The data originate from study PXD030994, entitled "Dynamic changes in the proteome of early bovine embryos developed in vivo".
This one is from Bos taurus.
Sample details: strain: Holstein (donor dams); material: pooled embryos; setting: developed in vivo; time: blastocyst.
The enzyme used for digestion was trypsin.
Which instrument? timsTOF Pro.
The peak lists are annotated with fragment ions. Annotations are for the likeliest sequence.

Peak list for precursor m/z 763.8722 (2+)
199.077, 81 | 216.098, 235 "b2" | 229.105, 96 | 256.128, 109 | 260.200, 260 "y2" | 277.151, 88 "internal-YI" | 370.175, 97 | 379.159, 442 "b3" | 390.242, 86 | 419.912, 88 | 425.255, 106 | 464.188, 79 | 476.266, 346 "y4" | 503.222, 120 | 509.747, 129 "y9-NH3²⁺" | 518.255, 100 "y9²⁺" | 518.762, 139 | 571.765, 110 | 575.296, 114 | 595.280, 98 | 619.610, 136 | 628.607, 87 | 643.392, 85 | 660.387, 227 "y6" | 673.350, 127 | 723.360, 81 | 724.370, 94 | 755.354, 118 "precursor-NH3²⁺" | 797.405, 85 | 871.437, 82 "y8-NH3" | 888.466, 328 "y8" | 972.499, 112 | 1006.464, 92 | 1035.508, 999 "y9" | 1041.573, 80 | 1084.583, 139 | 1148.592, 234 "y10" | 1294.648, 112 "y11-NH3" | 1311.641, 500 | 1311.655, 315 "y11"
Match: SQYIM[+15.9949]NNAISEIK
Confidence: almost certain
Elemental formula: C65H107N17O23S; Theoretical neutral mass: 1525.7446 Da; Precursor error: -9.7 ppm; Backbone bonds with an ion: 7 of 12; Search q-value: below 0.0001; Precursor neutral mass: 1525.730 Da; Stretches of unproven order: S1-Q2, A8-I9, S10-E11, I12-K13